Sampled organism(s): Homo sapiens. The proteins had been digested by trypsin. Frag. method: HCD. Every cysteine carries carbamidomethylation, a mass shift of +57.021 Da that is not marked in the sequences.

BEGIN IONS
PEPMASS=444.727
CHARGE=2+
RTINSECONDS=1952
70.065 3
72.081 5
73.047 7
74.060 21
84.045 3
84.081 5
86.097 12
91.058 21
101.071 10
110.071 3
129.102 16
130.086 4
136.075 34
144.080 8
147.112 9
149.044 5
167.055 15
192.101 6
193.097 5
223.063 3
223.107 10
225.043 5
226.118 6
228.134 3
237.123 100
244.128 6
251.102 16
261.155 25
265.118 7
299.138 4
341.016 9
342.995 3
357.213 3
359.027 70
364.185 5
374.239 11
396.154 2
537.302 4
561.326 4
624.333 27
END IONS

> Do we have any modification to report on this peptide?
The answer is no.

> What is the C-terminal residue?
It is lysine (K).

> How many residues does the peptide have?
7 residues long.

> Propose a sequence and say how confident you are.
TYSYLNK
Match probability: 99%

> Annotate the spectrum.
y1 147.112 | y2 261.155 | y3 374.239 | y4 537.302 | y5 624.333 | b2 265.118 | y1-H2O 129.102 | y1-NH3 130.086 | y2-NH3 244.128 | y3-NH3 357.213 | a1 74.060 | a2 237.123 | int YS-CO 223.107 | int LN 228.134 | int YS 251.102 | int SYL 364.185 | imm K-NH3 84.081 | imm L/I 86.097 | imm Y 136.075